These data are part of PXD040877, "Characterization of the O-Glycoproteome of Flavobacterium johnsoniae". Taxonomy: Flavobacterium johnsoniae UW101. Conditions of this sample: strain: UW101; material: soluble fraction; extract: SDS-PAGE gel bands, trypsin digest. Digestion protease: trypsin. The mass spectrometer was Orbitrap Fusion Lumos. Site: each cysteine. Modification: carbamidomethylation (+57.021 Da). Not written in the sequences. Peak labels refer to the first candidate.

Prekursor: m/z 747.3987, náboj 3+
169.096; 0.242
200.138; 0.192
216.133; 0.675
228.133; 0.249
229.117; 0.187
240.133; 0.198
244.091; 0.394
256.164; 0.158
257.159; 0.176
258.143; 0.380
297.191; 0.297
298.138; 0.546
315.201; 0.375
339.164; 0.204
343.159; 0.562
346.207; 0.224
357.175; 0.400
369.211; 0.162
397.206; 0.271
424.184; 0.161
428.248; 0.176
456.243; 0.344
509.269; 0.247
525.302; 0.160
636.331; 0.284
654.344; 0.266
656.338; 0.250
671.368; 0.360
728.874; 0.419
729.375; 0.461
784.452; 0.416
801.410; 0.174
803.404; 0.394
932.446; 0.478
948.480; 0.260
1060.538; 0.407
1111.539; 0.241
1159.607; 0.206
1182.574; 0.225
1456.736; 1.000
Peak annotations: y12 (1456.74) | b2 (216.13) | int VEN (343.16) | int PAE (298.14) | y7 (932.45) | y12++ isotope (729.38) | y12++ (728.87) | b7 (784.45) | y8 (1060.54) | int ENL (357.18) | y6 (803.40) | int EN (244.09) | y2-NH3 (258.14) | b3 (315.20) | b6 (671.37) | int VENL (456.24) | b3-H2O (297.19) | int PAEV (397.21) | b6-NH3 (654.34) | y5 (656.34) | int NL (228.13) | y4 (509.27) | int PA (169.10) | y3 (346.21) | y9 (1159.61) | int ENL-H2O (339.16) | int NL-CO (200.14) | int VE (229.12) | y2-H2O (257.16) | int AEVK (428.25) | int EFF (424.18) | int PAEVK (525.30)
Match: SKVENLIPAEVKEFFYAQK [firm, 99%]
Molecular formula: C105H162N24O30
Calculated mass: 2239.1889 Da
Error: -6.5 ppm
Cleavages seen: 11 of 18
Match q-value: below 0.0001
Taxon: Flavobacterium johnsoniae
Neutral mass: 2239.174 Da